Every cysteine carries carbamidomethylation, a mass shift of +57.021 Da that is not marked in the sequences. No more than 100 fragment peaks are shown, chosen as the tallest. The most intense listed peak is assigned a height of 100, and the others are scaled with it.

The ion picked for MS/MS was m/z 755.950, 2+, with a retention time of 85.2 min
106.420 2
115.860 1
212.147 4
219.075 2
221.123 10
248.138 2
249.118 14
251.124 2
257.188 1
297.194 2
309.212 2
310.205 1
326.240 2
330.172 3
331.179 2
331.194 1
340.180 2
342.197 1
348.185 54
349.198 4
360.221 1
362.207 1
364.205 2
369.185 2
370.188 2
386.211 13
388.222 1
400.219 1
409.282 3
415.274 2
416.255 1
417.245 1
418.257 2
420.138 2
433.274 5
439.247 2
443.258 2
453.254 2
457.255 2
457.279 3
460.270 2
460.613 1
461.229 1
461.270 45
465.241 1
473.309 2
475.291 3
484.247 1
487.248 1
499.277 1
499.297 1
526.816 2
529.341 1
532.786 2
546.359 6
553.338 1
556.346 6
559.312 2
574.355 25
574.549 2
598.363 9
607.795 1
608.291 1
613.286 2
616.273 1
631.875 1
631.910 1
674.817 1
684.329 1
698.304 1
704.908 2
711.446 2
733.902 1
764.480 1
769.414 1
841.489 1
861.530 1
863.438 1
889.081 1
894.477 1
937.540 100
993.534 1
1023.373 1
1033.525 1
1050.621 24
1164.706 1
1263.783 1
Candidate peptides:
1) TFVIIPELVLPNR 0.99
Modified residues: none
Chemical formula: C72H119N17O18
Calculated monoisotopic mass: 1509.8919 Da
Explained intensity: 76%
Backbone bonds with an ion: 8 of 12
Protein match: Cadherin-related family member 2 (CDHR2, Q9BYE9)
Protein positions: 934-946
Residues whose order the peaks leave open: T1-F2, P6-E7, P11-R13
Annotated peaks: a2 221.123; b2 249.118; int(VII) 326.240; int(ELV) 342.197; b3 348.185; y3-NH3 369.185; y3 386.211; a4 433.274; b4-H2O 443.258; y8-H2O(2+) 460.270; b4 461.270; int(FVII) 473.309; y4 499.297; a5 546.359; b5-H2O 556.346; b5 574.355; y5 598.363; y6 711.446; y8 937.540; y9 1050.621

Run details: Proteins were digested with trypsin.